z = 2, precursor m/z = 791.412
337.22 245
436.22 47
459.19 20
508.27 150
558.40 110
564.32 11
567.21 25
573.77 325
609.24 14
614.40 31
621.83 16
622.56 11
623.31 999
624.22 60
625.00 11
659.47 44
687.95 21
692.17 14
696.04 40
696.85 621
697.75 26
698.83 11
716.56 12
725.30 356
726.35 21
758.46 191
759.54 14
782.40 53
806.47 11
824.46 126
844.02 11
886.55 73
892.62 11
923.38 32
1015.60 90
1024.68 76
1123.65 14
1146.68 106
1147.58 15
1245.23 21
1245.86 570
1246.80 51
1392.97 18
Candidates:
1) (+229.16)-GTAVTVQEMVFGN (very strong)
Formula: C66[13C]4H113N16[15N]O22S; Calculated mass: 1580.8071 Da; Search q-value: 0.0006; Peptide ends: one end was not made by the enzyme; Stretches of unproven order: G1-V4, F11-N13
Fragment annotation: 337.22 (y3+), 436.22 (y4+), 558.40 (b4+), 567.21 (y5+), 659.47 (b5+), 758.46 (b6+), 759.54 (b6+ M+1), 782.40 (precursor-H2O++), 824.46 (y7+), 886.55 (b7+), 923.38 (y8+), 1015.60 (b8+), 1024.68 (y9+), 1146.68 (b9+), 1147.58 (b9+ M+1), 1245.86 (b10+), 1246.80 (b10+ M+1)

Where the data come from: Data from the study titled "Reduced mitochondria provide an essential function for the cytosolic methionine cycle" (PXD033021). Organism of origin: Paratrimastix pyriformis. Sample details: material: cells; tmt channels: differential centrifugation subcellular fractions (LOPIT). The sample was digested using trypsin. MS/MS on Orbitrap Fusion, fragmentation by CID. MS2 resolution: low (0.5 m/z tolerance).